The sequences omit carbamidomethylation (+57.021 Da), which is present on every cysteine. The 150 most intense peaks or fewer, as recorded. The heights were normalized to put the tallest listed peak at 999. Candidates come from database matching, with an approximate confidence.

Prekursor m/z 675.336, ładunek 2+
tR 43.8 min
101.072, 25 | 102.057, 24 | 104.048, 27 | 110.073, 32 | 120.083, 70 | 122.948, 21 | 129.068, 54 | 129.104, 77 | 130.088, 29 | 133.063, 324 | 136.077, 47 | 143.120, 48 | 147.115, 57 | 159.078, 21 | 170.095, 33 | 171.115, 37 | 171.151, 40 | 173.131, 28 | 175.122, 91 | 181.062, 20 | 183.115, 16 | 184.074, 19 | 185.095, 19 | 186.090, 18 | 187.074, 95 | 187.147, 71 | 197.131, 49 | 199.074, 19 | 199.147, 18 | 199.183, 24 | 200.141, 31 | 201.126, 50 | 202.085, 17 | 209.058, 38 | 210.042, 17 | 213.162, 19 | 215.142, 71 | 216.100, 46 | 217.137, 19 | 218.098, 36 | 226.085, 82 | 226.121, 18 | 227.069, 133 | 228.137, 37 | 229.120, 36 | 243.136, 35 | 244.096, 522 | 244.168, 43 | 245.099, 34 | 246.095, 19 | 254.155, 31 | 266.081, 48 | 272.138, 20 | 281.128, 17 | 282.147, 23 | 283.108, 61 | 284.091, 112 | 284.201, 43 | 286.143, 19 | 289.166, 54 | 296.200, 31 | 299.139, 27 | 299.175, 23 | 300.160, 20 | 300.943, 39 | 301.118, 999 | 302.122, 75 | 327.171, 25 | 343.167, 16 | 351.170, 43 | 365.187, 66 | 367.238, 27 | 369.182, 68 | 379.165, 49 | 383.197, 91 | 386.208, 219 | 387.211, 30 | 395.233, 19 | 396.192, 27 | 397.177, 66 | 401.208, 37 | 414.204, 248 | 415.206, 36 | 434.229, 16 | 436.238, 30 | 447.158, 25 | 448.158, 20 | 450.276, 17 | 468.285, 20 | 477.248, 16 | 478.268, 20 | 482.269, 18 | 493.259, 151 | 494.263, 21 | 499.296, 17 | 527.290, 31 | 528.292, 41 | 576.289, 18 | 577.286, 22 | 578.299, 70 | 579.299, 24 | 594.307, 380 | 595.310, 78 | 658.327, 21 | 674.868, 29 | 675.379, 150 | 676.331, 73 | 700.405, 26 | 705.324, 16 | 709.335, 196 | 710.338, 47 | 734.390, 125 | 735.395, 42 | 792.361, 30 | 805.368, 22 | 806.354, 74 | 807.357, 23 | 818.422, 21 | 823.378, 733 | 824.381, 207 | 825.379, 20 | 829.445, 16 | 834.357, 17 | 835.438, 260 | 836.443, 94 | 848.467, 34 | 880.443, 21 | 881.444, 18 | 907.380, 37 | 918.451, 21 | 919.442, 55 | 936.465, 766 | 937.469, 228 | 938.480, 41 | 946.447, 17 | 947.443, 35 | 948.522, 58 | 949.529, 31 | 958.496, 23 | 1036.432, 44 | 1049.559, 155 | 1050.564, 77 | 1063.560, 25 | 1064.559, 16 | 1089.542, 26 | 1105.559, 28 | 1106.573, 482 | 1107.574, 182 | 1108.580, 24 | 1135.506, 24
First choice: DQGLINDTGFNR (prob. 99%)
Chemical formula: C56H88N18O21
Matched intensity: 65%
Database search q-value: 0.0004
Protein match: Glucose-6-phosphate 1-dehydrogenase (zwf, A0AAW9JP76)
Species: Carnobacterium maltaromaticum
Measured neutral mass: 1348.657 Da
Order taken from the database: D1-Q2
Identified fragments:
301.118 → b3
936.465 → y8
823.378 → y7
244.096 → b2
1106.573 → y10
594.307 → y5
414.204 → b4
937.469 → y8+i
386.208 → a4
824.381 → y7+i
709.335 → y6
1107.574 → y10+i
1049.559 → y9
493.259 → y4
227.069 → b2-NH3
284.091 → b3-NH3
175.122 → y1
226.085 → b2-H2O
595.310 → y5+i
1050.564 → y9+i
302.122 → b3+i
806.354 → y7-NH3
120.083 → imm. F
397.177 → b4-NH3
283.108 → b3-H2O
919.442 → y8-NH3
289.166 → y2
143.120 → internal GL-CO
710.338 → y6+i
216.100 → a2
284.201 → internal GLI
938.480 → y8+2i
171.115 → internal GL
228.137 → internal IN
415.206 → b4+i
245.099 → b2+i
527.290 → b5
200.141 → internal IN-CO
436.238 → y3
387.211 → a4+i
396.192 → b4-H2O
1089.542 → y10-NH3
101.072 → imm. Q
1108.580 → y10+2i
807.357 → y7-NH3+i
299.175 → internal QGL
577.286 → y5-NH3
805.368 → y7-H2O
494.263 → y4+i
918.451 → y8-H2O
159.078 → internal TG
272.138 → y2-NH3
825.379 → y7+2i
186.090 → internal QG
499.296 → a5
343.167 → internal IND

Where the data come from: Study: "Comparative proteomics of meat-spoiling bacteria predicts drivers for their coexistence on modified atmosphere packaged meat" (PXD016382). Recorded for this sample: material: bacterial cells; medium: meat simulation medium; time: exponential growth phase. Proteins were proteolysed with trypsin. Measured on Q Exactive HF-X (HCD).